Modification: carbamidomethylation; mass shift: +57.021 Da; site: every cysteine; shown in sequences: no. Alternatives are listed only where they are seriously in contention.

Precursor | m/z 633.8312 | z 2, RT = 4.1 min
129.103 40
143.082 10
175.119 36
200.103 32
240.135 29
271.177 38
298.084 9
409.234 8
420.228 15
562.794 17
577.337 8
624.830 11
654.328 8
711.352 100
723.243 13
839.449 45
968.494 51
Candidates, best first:
- AAGVEKGSGTPHR, probability 0.99
Modifications: none
Chemical formula: C52H87N19O18
Monoisotopic mass: 1265.6476 Da
Precursor mass error: +0.2 ppm
From protein: Large ribosomal subunit protein uL11 (rplK, Q0RRT6)
Location: 85-97
Protein's organism: Frankia alni
Measured neutral mass: 1265.648 Da
Order not shown by the fragments: S8-T10, P11-H12
Ion assignments:
175.119 → y1+
409.234 → y3+
654.328 → y6+
711.352 → y7+
839.449 → y8+
420.228 → y8++
968.494 → y9+
562.794 → y11++
143.082 → b2+
200.103 → b3+
624.830 → parent-H2O++

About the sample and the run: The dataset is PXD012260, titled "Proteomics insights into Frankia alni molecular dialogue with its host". The specimen is from Frankia alni ACN14a. Sample details: strain: ACN14a. Digest: trypsin. Instrument used: Q Exactive.